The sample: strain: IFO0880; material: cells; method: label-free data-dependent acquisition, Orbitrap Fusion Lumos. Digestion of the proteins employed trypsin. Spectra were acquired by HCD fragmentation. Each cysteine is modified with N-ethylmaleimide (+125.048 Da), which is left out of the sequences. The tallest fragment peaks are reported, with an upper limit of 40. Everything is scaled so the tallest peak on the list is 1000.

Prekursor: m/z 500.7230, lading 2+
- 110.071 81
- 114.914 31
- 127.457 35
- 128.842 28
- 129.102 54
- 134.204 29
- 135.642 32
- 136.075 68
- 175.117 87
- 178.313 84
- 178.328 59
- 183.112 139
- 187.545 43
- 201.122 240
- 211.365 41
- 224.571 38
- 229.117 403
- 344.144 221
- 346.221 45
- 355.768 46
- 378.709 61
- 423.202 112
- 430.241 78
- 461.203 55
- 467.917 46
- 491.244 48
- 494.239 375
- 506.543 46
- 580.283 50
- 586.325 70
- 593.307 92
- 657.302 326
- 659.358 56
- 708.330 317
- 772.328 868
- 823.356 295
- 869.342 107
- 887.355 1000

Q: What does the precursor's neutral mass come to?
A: Taking the proton mass 1.00728 off the m/z and then multiplying by 2 gives 999.431 Da.

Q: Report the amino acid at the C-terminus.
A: That is arginine (R).

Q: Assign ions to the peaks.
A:
| m/z | ion |
|---|---|
| 175.117 | y1 |
| 423.202 | y3 |
| 494.239 | y4 |
| 657.302 | y5 |
| 772.328 | y6 |
| 887.355 | y7 |
| 229.117 | b2 |
| 344.144 | b3 |
| 430.241 | y4-CH4SO |
| 593.307 | y5-CH4SO |
| 708.330 | y6-CH4SO |
| 823.356 | y7-CH4SO |
| 869.342 | y7-H2O |
| 201.122 | a2 |
| 136.075 | immonium Y |

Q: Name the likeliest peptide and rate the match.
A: IDDYAM(+15.99)TR
Certainty: very high

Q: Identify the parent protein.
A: T-complex protein 1 subunit delta (FGENESH: predicted gene_7.144, A0A0K3CG38, Rhodotorula toruloides), residues 532 to 539 (shared; other genes: 2).

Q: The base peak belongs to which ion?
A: m/z 887.355 represents y7, namely the last 7 residues (DDYAMTR), charge 1+.

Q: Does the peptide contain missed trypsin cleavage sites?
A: No, none.

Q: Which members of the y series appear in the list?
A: y1, y3, y4, y5, y6 and y7.